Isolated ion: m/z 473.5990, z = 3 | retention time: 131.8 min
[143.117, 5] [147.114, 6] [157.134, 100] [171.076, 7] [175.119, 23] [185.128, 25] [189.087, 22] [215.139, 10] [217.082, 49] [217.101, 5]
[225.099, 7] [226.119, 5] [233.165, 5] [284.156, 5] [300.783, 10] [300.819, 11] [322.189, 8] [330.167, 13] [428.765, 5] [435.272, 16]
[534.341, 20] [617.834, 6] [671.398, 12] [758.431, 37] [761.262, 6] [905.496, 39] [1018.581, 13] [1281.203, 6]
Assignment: ALSEIFSHVLFR [very high]
Modifications: none | Elemental formula: C67H103N17O17 | Calculated monoisotopic mass: 1417.7718 Da | Mass error: +2.4 ppm | Explained intensity: 82% | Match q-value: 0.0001 | From protein: Phosphatidylinositol 3-kinase regulatory subunit alpha (Pik3r1, Q63787) | Order not shown by the fragments: A1-L2, S3-E4
Ion assignments:
- 157.134: a2
- 175.119: y1
- 185.128: b2
- 189.087: SE-28 internal
- 217.082: SE internal
- 225.099: SH internal
- 322.189: y2
- 330.167: LSE internal
- 435.272: y3
- 534.341: y4
- 617.834: y10^2
- 671.398: y5
- 758.431: y6
- 905.496: y7
- 1018.581: y8

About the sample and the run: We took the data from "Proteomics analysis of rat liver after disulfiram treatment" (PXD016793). Organism of origin: Rattus norvegicus. Sample conditions: strain: Sprague-Dawley; material: liver; treatment: disulfiram; dose: 100 mg/kg body weight; medium: standard diet; time: 12 weeks. Protease: trypsin. MS/MS on Q Exactive, fragmentation by HCD.